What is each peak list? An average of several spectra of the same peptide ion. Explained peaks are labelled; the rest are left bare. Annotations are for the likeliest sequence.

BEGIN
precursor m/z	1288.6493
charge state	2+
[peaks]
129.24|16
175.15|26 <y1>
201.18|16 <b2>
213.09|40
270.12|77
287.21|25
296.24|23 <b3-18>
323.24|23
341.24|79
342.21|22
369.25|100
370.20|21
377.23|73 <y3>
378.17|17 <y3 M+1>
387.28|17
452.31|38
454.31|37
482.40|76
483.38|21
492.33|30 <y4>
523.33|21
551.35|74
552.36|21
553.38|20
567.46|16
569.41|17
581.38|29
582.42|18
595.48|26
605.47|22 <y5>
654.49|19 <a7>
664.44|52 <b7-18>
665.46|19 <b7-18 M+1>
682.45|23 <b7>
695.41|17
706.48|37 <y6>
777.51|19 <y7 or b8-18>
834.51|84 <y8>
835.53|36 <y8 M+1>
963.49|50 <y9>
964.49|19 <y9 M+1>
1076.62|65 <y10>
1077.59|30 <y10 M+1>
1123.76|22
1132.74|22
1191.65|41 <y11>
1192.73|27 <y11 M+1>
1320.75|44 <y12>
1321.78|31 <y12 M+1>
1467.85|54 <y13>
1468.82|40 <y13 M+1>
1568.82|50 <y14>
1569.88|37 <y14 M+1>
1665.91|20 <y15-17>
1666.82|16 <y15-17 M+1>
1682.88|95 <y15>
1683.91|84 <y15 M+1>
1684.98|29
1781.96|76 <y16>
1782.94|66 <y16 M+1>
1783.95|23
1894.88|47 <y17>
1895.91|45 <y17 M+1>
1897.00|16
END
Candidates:
* LSLPDGVIVNTFEDLEGATLDAMR: confident
Modified residues: none; Chemical formula: C112H182N28O39S; Calculated mass: 2575.2840 Da; Backbone bonds with an ion: 16 of 23

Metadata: Origin (species): Zea mays. Fragmentation = HCD. Fragment masses are of low resolution, good to about 0.5 m/z.